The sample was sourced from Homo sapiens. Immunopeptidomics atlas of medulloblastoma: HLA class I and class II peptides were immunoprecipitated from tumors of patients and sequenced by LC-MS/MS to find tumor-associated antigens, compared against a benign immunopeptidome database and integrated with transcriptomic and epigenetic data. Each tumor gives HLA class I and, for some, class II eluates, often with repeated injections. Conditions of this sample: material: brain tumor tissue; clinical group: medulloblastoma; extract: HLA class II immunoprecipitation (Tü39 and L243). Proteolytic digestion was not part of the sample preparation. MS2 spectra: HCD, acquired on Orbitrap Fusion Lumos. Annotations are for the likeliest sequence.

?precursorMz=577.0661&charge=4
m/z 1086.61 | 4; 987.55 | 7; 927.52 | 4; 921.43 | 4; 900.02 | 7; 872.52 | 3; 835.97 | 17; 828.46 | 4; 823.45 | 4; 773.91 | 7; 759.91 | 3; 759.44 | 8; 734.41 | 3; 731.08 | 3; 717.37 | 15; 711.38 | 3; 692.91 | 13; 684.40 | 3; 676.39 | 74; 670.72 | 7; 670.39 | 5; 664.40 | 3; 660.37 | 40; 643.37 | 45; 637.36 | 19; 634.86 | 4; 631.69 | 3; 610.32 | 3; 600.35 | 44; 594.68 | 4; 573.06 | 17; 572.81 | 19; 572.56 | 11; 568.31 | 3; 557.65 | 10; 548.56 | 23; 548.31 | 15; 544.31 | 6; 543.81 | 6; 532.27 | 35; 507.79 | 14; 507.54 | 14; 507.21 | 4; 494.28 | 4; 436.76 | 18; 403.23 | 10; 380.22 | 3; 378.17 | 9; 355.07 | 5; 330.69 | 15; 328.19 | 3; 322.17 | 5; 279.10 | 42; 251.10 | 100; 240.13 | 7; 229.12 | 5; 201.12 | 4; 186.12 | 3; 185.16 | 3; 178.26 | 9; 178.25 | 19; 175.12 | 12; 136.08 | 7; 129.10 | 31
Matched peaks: 175.12 is y1, 403.23 is y3, 532.27 is y4, 660.37 is y5, 330.69 is y5 2+, 759.44 is y6, 380.22 is y6 2+, 872.52 is y7, 436.76 is y7 2+, 987.55 is y8, 494.28 is y8 2+, 1086.61 is y9, 543.81 is y9 2+, 600.35 is y10 2+, 664.40 is y11 2+, 692.91 is y12 2+, 835.97 is y15 2+, 557.65 is y15 3+, 900.02 is y16 2+, 643.37 is y17 3+, 676.39 is y18 3+, 507.54 is y18 4+, 548.31 is y19 4+, 279.10 is b2, 378.17 is b3, 507.21 is b4, 921.43 is b8, 610.32 is b11 2+, 717.37 is b13 2+, 773.91 is b14 2+, 823.45 is b15 2+, 322.17 is y5-NH3 2+, 684.40 is y12-NH3 2+, 251.10 is a2, 572.56 is precursor-H2O 4+, 572.81 is precursor-NH3 4+, 186.12 is internal KG, 201.12 is internal VE-CO, 229.12 is internal VE, 328.19 is internal IVD, 136.08 is Y immonium, 507.79 is y18 4+ iso1, 544.31 is y9 2+ iso1, 548.56 is y19 4+ iso1, 573.06 is precursor-NH3 4+ iso1
Proposed peptide: DYVEKGTQGKIVDLVKELDR
Certainty: 99%
Molecular formula: C101H169N27O34; Precursor mass error: +1.2 ppm; Backbone bonds with an ion: 16 of 19; Protein match: Alpha-1-antitrypsin (SERPINA1, P01009); Residues: 183-202